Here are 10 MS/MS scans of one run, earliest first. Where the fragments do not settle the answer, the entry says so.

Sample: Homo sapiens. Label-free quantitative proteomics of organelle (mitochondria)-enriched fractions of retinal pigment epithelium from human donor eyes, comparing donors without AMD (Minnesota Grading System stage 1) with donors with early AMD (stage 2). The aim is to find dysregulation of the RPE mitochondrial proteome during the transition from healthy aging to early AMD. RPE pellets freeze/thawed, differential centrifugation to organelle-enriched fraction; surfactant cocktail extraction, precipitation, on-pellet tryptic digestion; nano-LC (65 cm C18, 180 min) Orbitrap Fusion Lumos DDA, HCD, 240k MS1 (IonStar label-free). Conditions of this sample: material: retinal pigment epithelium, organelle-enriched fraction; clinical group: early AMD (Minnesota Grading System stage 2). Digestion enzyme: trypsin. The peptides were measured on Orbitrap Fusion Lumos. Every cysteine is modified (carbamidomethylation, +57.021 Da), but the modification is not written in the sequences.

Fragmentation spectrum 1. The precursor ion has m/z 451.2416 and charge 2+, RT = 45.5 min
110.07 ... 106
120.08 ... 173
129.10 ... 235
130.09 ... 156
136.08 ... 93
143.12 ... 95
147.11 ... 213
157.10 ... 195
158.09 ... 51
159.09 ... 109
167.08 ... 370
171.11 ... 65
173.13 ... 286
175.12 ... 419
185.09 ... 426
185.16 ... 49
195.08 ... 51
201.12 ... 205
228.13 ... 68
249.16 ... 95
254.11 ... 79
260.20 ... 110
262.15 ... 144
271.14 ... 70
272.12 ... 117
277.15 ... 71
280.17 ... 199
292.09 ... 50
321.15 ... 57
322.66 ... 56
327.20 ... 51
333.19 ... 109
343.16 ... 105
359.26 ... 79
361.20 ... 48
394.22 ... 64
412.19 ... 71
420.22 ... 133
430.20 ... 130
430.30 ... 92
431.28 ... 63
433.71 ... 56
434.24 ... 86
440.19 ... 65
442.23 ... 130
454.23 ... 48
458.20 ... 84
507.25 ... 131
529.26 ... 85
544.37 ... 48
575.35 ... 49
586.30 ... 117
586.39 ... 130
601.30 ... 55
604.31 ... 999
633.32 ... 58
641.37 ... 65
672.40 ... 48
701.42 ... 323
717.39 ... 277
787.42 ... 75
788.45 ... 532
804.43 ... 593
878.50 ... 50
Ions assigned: 147.11 y1 +K | 333.19 y2 +W | 420.22 y3 +S | 507.25 y4 +S | 604.31 y5 +P | 717.39 y6 +L | 804.43 y7 +S | 185.09 b2 +PS | 129.10 y1-H2O | 130.09 y1-NH3 | 586.30 y5-H2O | 167.08 b2-H2O | 280.17 b3-H2O | 157.10 a2 | 173.13 internal-SL-CO | 201.12 internal-SL | 254.11 internal-PSS-H2O | 272.12 internal-PSS | 458.20 internal-PSSW | 159.09 W immonium
Best hit: PSLPSSWK (confidence 99%)
Explained intensity: 53% | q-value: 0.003 | Organism: Homo sapiens | Order taken from the database: none

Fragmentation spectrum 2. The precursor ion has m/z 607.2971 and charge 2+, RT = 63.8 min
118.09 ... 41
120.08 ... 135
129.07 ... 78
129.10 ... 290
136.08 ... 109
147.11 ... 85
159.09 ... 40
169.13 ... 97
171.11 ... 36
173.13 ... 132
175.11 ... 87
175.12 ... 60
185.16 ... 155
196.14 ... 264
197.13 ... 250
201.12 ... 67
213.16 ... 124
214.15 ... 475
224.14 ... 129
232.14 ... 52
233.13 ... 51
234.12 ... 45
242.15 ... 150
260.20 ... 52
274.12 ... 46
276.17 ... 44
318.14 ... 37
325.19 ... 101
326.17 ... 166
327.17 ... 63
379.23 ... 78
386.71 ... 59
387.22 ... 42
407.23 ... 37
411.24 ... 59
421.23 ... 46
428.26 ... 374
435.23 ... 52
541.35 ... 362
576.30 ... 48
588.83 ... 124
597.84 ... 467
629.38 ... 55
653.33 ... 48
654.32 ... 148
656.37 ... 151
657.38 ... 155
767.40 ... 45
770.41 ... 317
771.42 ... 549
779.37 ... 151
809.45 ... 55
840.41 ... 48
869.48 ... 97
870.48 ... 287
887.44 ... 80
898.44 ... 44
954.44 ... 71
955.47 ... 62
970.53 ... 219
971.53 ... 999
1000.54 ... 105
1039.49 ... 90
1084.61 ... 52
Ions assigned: 118.09 y1 +V | 175.11 y2 +G | 435.23 y4 +PY | 276.17 b2 +KF | 779.37 b7 | 1039.49 b9 +PY | 411.24 a3 | 120.08 F immonium | 136.08 Y immonium
Best hit: KFYGPEGPYGV (confidence 60%)

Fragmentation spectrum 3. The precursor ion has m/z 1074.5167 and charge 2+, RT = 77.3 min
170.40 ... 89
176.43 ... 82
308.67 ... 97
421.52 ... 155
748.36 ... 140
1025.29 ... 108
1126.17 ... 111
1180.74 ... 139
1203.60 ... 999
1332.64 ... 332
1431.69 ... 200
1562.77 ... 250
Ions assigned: 748.36 y6 | 1203.60 y11 | 1332.64 y12 +E | 1431.69 y13 +V | 1562.77 y14 +M
Best hit: VDGQSVMVEPGTTVLQACEK (confidence 90%)
Explained intensity: 71% | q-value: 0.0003 | Organism: Homo sapiens | Order taken from the database: V1-V6, P10-V14, L15-K20

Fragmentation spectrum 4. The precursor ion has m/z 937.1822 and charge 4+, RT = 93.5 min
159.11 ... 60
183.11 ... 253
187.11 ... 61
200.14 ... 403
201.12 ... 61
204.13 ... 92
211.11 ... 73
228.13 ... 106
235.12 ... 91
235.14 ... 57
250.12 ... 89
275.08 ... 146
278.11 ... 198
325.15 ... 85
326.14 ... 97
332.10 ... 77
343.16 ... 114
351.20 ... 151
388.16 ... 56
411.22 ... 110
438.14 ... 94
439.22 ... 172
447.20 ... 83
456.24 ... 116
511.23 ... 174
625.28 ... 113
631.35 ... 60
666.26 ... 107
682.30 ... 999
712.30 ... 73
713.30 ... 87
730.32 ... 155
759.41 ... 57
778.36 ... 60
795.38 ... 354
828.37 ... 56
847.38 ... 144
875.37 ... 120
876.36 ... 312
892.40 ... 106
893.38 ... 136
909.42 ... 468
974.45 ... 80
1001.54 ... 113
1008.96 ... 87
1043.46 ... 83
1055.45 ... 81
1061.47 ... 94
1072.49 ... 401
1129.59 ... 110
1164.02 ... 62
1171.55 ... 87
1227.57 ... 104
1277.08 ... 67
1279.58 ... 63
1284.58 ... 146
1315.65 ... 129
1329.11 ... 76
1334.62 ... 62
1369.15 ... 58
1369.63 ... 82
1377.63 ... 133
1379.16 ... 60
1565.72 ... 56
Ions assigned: 204.13 y2 +GK | 351.20 y3 +F | 511.23 y4 +C | 625.28 y5 +N | 682.30 y6 +G | 795.38 y7 +I | 909.42 y8 +N | 1072.49 y9 +Y | 1171.55 y10 +V | 1008.96 y18++ | 1227.57 y23++ | 1284.58 y24++ +N | 1377.63 y26++ +SV | 1565.72 y29++ +NYV | 228.13 b2 +QV | 343.16 b3 +D | 456.24 b4 +L | 730.32 b6 +CN | 893.38 b7 +Y | 187.11 y2-NH3 | 778.36 y7-NH3 | 892.40 y8-NH3 | 1055.45 y9-NH3 | 211.11 b2-NH3 | 325.15 b3-H2O | 326.14 b3-NH3 | 439.22 b4-NH3 | 712.30 b6-H2O | 875.37 b7-H2O | 876.36 b7-NH3 | 1061.47 b9-H2O | 1279.58 b24-NH3++ | 1329.11 b25-NH3++ | 200.14 a2 | 183.11 internal-TV-H2O | 201.12 internal-TV | 235.12 internal-HP | 250.12 internal-NY-CO | 275.08 internal-CN | 278.11 internal-NY | 332.10 internal-GNC | 388.16 internal-LCN | 438.14 internal-CNY
Best hit: QVDLCNYVSVNGATAHPHIEND(-18.01)GTVYNIGNCFGK (confidence 40%); QVDLCNYVSVNGATAHPHIENDGT(-18.01)VYNIGNCFGK (confidence 30%); QVDLCNYVSVNGATAHPHIE(-18.01)NDGTVYNIGNCFGK (confidence 15%)
The peaks do not settle the modification site.
Organism: Homo sapiens

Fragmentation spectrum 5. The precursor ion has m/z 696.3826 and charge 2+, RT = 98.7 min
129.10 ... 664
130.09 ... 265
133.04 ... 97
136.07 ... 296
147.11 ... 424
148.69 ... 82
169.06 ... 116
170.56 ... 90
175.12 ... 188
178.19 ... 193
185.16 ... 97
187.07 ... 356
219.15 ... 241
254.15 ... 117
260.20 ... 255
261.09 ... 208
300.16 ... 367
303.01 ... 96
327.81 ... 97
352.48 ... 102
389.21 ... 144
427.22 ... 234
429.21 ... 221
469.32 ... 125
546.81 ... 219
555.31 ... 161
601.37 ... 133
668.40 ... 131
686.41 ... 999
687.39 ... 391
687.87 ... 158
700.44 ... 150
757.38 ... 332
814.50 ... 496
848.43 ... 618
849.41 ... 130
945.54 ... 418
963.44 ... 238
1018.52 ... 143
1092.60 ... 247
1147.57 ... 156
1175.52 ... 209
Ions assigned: 147.11 y1 +K | 260.20 y2 +L | 686.41 y6 | 814.50 y7 +K | 945.54 y8 +M | 546.81 y9++ +F | 187.07 b2 +EG | 300.16 b3 +I | 129.10 y1-H2O | 130.09 y1-NH3 | 668.40 y6-H2O | 169.06 b2-H2O | 429.21 b4-H2O | 687.87 precursor-NH3++ | 427.22 internal-PSEL
Best hit: EGIFMKPSELLK (confidence 99%)
Explained intensity: 51% | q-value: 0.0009 | Organism: Homo sapiens | Order taken from the database: E1-G2, P7-L10

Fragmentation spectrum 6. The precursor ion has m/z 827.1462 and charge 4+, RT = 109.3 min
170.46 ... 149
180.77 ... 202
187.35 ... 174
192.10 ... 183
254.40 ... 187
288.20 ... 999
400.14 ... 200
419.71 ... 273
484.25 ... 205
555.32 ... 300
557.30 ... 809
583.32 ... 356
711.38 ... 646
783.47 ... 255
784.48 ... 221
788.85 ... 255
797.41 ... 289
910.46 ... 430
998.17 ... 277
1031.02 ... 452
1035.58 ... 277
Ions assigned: 288.20 y2 +LR | 557.30 y5 +PGD | 783.47 y7 +LI | 797.41 y13++ | 910.46 y15++ +PE | 1031.02 y18++ +GPS | 484.25 b4 | 583.32 b5 +V | 711.38 b6 +Q | 555.32 a5
Best hit: REPTVQCGSETGPSPEWMLQHDLIPGDLR (confidence 90%)
Explained intensity: 66% | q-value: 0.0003 | Organism: Homo sapiens | Order taken from the database: R1-T4, C7-T11, G12-S14, P15-E16, W17-D22, P25-D27, L28-R29

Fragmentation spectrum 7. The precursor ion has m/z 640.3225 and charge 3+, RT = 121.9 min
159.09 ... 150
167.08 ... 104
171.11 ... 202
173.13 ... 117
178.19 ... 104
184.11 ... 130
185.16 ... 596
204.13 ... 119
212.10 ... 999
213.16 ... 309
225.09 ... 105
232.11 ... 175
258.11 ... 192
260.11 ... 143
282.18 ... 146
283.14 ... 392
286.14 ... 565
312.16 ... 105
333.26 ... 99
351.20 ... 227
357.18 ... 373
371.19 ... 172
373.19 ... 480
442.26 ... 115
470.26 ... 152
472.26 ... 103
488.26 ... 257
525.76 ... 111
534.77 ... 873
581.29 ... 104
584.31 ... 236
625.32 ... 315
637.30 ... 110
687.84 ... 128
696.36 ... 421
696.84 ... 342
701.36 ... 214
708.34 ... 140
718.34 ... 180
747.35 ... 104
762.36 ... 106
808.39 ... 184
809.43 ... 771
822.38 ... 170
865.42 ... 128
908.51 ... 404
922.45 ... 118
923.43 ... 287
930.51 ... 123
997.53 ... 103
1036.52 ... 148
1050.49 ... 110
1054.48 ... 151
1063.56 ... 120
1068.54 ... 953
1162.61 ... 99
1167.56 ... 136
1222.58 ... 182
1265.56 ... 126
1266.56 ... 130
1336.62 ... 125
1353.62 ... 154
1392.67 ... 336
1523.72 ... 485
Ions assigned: no assignments
Best hit: no confident match

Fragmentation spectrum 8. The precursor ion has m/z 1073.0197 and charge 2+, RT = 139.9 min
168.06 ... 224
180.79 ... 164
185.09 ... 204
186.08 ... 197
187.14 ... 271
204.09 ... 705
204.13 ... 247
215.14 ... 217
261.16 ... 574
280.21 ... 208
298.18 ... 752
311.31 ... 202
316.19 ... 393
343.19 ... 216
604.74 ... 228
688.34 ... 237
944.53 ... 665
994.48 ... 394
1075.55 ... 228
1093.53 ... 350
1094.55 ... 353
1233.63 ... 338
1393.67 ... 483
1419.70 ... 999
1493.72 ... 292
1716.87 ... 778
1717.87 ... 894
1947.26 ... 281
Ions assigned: 204.13 y2 +GK | 944.53 y9 | 1075.55 y10 +M | 1233.63 y12 +GT | 1393.67 y13 +C | 261.16 b2 +IF | 688.34 y13-H2O++
Best hit: IFMFNVCGTMPVCGTILGK (confidence 90%)
Explained intensity: 25% | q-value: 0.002 | Organism: Homo sapiens | Order taken from the database: I1-F2, M3-V6, G8-T9, P11-L17, G18-K19

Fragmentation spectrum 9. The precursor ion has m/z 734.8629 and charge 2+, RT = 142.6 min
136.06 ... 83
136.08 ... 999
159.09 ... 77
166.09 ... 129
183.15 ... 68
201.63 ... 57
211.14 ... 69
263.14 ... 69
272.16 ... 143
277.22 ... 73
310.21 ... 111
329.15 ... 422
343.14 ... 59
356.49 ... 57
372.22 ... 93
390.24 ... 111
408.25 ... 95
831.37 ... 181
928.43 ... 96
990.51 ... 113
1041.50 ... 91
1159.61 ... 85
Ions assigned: 166.09 y1 +F | 329.15 y2 +Y | 272.16 b3 +SAL | 831.37 b8 | 928.43 b9 +P | 1041.50 b10 +L | 183.15 internal-PL-CO | 211.14 internal-PL | 263.14 internal-VY | 310.21 internal-PLV | 136.08 Y immonium
Best hit: SALLDSDEPLVYF (confidence 99%)
Explained intensity: 72% | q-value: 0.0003 | Organism: Homo sapiens | Order taken from the database: S1-L3, L4-E8

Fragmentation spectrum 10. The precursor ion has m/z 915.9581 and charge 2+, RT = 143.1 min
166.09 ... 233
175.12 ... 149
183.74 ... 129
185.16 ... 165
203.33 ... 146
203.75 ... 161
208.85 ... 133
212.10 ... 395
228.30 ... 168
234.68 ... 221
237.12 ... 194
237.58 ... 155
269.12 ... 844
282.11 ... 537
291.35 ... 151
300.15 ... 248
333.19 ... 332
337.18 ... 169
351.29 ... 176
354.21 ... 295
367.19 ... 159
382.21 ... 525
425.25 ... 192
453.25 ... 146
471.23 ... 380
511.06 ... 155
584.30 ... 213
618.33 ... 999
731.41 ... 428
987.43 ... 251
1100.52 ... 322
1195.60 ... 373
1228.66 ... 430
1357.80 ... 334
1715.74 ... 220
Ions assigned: 166.09 y1 +F | 237.12 y2 +A | 618.33 y6 | 731.41 y7 +L | 300.15 b3 +GIE | 987.43 b10 | 1100.52 b11 +I | 1195.60 b12-H2O | 269.12 internal-PNG | 382.21 internal-LPNG | 453.25 internal-PNGLA
Best hit: GIEAGSEDIDILPNGLAF (confidence 90%)
Explained intensity: 45% | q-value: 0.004 | Organism: Homo sapiens | Order taken from the database: G1-E3, A4-D10, P13-L16